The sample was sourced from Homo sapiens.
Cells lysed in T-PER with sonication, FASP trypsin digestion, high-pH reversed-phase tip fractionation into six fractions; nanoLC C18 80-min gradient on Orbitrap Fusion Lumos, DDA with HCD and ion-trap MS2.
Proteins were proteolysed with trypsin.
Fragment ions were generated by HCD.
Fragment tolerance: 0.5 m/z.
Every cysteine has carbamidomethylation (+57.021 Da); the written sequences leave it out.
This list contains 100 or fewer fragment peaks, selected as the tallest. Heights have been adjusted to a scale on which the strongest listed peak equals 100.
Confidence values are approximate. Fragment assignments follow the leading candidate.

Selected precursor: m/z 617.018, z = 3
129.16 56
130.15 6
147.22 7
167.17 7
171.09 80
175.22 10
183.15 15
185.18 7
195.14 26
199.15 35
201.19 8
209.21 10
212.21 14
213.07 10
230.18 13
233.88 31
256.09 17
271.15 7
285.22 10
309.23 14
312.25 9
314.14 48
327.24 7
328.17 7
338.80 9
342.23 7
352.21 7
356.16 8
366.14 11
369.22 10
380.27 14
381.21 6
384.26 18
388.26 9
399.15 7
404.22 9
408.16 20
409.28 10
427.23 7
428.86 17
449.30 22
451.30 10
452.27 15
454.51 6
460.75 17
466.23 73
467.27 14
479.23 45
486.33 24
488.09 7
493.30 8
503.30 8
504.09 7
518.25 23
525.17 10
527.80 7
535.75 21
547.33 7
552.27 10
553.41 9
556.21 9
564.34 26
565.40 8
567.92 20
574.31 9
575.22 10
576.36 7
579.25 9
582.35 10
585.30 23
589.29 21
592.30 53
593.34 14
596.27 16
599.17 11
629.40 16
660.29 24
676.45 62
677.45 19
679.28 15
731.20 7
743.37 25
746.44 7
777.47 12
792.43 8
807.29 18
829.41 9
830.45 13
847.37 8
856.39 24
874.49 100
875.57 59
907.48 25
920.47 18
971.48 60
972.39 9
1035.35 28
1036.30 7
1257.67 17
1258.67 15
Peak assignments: {"y1": 175.22, "y3": 369.22, "y3++": 185.18, "y4": 466.23, "y4++": 233.88, "y5": 579.25, "y6": 676.45, "y6++": 338.80, "y7": 777.47, "y8": 874.49, "y12": 1257.67, "y12++": 629.40, "b2": 195.14, "b3": 309.23, "b4": 408.16, "b5": 479.23, "b6": 592.30, "b8": 746.44, "b9": 847.37, "y3-NH3": 352.21, "b6-H2O": 574.31, "b11-H2O++": 527.80, "a2": 167.17, "a6": 564.34, "y17++ or y8-H2O": 856.39, "y4 13C": 467.27, "b6 13C": 593.34, "y6 13C": 677.45, "y8 13C": 875.57, "y12 13C": 1258.67}
Putative IDs:
- HGNVALPGTKPTPIPPPR - confident, 99%
Modifications: none
Formula: C84H137N25O22
Matched intensity: 40%
Backbone bonds with an ion: 14 of 17
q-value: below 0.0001
Protein: Ras and Rab interactor 2 (RIN2, Q8WYP3)
Organism: Homo sapiens
Observed mass: 1848.032 Da